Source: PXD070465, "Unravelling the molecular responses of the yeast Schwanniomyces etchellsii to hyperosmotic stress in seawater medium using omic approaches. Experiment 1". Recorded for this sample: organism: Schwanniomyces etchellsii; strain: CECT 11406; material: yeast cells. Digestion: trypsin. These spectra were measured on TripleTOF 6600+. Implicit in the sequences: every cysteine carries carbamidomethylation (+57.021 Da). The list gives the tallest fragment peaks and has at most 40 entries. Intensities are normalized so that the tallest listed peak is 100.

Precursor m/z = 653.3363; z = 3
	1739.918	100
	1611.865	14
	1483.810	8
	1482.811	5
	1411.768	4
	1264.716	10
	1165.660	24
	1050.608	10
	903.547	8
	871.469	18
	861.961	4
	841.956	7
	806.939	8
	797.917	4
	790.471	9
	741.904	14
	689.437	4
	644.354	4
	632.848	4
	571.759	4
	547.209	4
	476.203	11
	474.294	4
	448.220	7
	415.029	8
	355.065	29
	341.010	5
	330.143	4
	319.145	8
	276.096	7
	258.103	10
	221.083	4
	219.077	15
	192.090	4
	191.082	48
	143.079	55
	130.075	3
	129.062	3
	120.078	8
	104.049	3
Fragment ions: 474.294: y4, 790.471: y7, 903.547: y8, 1050.608: y9, 1165.660: y10, 1264.716: y11, 632.848: y11^2, 1411.768: y12, 1482.811: y13, 741.904: y13^2, 1611.865: y14, 841.956: y15^2, 1739.918: y16, 219.077: b2, 276.096: b3, 547.209: b6, 797.917: y14-NH3^2, 861.961: y16-NH3^2, 191.082: a2, 120.078: Imm-F, 1483.810: y13 M+1
Plausible peptides: {"SMGAEAFVDFLTSKDLVK": "99%"}
Chemical formula: C88H140N20O28S
Theoretical neutral mass: 1956.9867 Da
Bonds covered: 11 of 17
Order not shown by the fragments: S1-M2, T12-K14, D15-K18